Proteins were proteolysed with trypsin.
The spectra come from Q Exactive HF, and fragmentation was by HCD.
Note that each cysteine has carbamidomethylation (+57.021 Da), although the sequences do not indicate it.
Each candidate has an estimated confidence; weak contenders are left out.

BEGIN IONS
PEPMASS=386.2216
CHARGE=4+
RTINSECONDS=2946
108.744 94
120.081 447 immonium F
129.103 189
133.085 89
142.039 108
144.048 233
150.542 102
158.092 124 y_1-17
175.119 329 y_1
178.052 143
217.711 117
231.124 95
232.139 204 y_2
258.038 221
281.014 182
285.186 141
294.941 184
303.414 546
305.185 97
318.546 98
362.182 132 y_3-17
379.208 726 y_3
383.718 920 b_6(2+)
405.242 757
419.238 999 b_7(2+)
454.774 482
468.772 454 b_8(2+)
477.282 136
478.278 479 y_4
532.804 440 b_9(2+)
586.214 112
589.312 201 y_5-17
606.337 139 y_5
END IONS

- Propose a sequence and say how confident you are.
  1) RREPVQAVQVFGR | near certain, 99%

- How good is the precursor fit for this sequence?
  Calculated m/z: 386.2219; error: -0.9 ppm.

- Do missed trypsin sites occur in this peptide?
  Missed sites: 2, after R1 and R2.

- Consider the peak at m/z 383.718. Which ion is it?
  m/z 383.718 is identified as b_6(2+), representing the first 6 residues (RREPVQ), charge 2+.

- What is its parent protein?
  Small ribosomal subunit protein uS9 (Dvir\GJ21938, B4LPS9), residues 5 to 17.